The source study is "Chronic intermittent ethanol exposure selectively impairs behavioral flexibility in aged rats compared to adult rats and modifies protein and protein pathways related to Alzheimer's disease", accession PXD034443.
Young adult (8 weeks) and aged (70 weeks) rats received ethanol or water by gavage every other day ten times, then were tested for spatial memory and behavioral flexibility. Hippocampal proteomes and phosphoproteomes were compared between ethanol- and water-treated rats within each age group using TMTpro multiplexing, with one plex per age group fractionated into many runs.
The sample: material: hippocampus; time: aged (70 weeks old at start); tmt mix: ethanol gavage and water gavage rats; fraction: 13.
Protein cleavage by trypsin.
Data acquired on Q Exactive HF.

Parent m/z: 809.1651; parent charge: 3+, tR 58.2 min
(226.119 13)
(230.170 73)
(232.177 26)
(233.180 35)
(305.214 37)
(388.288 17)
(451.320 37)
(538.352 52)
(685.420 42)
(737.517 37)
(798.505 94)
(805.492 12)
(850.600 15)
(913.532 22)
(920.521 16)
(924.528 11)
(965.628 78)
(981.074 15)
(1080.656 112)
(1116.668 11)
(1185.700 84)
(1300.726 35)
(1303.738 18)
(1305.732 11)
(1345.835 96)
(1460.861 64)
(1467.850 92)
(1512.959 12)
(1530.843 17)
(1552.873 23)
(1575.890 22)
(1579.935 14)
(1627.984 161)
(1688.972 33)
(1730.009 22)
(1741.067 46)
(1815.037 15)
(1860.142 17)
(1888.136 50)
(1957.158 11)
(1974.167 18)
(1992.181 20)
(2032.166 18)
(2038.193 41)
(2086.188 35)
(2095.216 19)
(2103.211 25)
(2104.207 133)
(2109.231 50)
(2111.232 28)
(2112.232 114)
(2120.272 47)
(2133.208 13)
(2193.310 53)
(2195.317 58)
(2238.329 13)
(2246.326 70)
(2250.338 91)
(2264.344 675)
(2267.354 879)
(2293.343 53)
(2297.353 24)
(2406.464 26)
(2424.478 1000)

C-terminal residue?
Lysine, K.

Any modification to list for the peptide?
Yes, the peptide has a TMTpro tag on the N-terminus, a TMTpro tag on K1, a TMTpro tag on K5 and a TMTpro tag on K10.

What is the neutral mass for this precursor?
Multiplying (m/z − 1.00728) by 3 gives a neutral mass of 2424.473 Da.

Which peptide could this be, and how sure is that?
(+304.21)-K(+304.21)LDDK(+304.21)DLFSK(+304.21)
ID confidence: 0.99

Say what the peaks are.
451.320 = y1; 538.352 = y2; 685.420 = y3; 798.505 = y4; 913.532 = y5; 1345.835 = y6; 1460.861 = y7; 1575.890 = y8; 1688.972 = y9; 737.517 = b1; 850.600 = b2; 965.628 = b3; 1080.656 = b4; 1512.959 = b5; 1627.984 = b6; 1741.067 = b7; 1888.136 = b8; 805.492 = b6-H2O++; 1957.158 = b9-H2O; 1860.142 = a8; 305.214 = tag ion

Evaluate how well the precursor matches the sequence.
The m/z calculates to 809.1651, so the error is 0.0 ppm.

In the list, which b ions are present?
b1, b2, b3, b4, b5, b6, b7 and b8.